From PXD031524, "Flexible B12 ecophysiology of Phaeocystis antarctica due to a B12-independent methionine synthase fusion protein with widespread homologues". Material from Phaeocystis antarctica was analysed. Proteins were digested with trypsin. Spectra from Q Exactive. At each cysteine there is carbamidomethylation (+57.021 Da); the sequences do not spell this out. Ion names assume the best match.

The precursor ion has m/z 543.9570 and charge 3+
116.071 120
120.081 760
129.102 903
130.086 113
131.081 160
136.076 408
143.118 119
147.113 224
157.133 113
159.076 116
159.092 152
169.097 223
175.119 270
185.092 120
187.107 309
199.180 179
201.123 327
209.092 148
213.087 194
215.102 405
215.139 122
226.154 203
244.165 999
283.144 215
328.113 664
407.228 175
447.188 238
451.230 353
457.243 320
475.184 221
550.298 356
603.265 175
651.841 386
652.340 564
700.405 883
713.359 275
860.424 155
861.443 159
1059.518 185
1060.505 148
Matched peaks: imm. F 120.081 | y1-H2O 129.102 | y1-NH3 130.086 | imm. Y 136.076 | y1 147.113 | a2 187.107 | b2 215.102 | y2-H2O 226.154 | y2 244.165 | int. PDD 328.113 | y3 407.228 | int. PPVY 457.243 | int. PDDF 475.184 | y11++ 651.841 | y11++ 13C 652.340 | y6 700.405
Rank 1: VDIPDDFKPPVYPK, probability 90%
PTMs: none; Chemical formula: C78H116N16O22; Mass error: +2.5 ppm; Cleavages seen: 6 of 13; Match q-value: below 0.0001; Observed mass: 1628.849 Da